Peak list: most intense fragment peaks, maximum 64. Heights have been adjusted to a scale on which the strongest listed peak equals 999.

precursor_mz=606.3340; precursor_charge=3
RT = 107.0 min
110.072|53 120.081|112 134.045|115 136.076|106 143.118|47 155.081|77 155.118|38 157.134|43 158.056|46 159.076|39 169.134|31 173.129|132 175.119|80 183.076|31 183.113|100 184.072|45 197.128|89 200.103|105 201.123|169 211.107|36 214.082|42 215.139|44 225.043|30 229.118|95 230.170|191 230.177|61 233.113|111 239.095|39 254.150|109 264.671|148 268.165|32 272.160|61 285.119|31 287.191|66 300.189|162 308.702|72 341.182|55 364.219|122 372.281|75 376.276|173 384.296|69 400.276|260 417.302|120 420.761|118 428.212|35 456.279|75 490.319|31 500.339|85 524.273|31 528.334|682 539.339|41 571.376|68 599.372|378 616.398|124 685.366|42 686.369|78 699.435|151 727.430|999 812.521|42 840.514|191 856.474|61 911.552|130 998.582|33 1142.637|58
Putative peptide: [TMT6plex]-GLQAQIASSGLTVEVD (99%)
Formula: C75[13C]4H134N19[15N]O28 | Calculated mass: 1815.9781 Da | Precursor error: +1.1 ppm | Matched intensity: 65% | Bonds covered: 11 of 15 | Species: Homo sapiens | Neutral mass: 1815.980 Da
Fragment assignments:
* 727.43 = b5
* 528.33 = b3
* 599.37 = b4
* 400.28 = b2
* 840.51 = b6
* 230.17 = tag ion
* 201.12 = int TV
* 699.44 = a5
* 173.13 = int TV-CO
* 911.55 = b7
* 134.05 = y1
* 233.11 = y2
* 254.15 = int IAS-H2O
* 200.10 = int QA
* 183.11 = int TV-H2O
* 229.12 = int VE
* 197.13 = int LT-H2O
* 500.34 = a3
* 372.28 = a2
* 571.38 = a4
* 287.19 = b1
* 272.16 = int IAS
* 1142.64 = b10
* 215.14 = int LT
* 812.52 = a6
* 159.08 = int AS
* 211.11 = int VE-H2O
* 998.58 = b8

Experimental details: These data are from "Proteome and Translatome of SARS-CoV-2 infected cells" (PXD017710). The sample derives from Homo sapiens. Conditions of this sample: run type: fraction series; material: cells; fraction: 3. The digestion used trypsin. Fragmentation: HCD; instrument: Q Exactive HF.